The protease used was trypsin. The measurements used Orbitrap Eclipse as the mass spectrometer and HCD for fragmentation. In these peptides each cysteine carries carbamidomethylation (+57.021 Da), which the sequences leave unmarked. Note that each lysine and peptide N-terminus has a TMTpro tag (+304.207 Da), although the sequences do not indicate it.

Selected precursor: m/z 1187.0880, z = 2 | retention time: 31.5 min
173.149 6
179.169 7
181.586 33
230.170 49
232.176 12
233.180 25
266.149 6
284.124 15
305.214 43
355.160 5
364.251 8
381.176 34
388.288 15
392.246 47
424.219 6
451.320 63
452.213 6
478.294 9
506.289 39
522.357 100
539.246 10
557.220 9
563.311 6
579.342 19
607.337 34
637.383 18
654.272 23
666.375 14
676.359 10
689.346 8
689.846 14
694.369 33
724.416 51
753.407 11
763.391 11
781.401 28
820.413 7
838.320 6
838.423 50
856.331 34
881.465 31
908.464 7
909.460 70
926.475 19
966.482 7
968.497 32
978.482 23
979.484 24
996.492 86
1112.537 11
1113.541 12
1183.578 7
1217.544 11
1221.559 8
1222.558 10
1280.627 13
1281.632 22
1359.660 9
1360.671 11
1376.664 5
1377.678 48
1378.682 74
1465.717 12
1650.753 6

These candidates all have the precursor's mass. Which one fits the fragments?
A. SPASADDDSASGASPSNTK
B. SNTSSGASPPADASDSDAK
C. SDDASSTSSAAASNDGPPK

Which one? B, SNTSSGASPPADASDSDAK.

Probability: 99%
Labelled peaks:
- 266.149: internal PPA
- 284.124: internal PAD
- 305.214: intact tag
- 355.160: internal PADA
- 364.251: a1+
- 381.176: internal PPAD
- 392.246: b1+
- 451.320: y1+
- 452.213: internal PPADA
- 478.294: a2+
- 506.289: b2+
- 522.357: y2+
- 539.246: internal PPADAS
- 557.220: internal PADASD
- 579.342: a3+
- 607.337: b3+
- 637.383: y3+
- 666.375: a4+
- 676.359: b4-H2O+
- 689.346: y11++
- 694.369: b4+
- 724.416: y4+
- 753.407: a5+
- 763.391: b5-H2O+
- 781.401: b5+
- 820.413: b6-H2O+
- 838.423: b6+
- 881.465: a7+
- 908.464: y6-H2O+
- 909.460: b7+
- 926.475: y6+
- 968.497: a8+
- 978.482: b8-H2O+
- 979.484: b8-H2O+ isotope
- 996.492: b8+
- 1112.537: y8+
- 1113.541: y8+ isotope
- 1183.578: y9+
- 1280.627: y10+
- 1376.664: b12+
- 1377.678: y11+
- 1378.682: y11+ isotope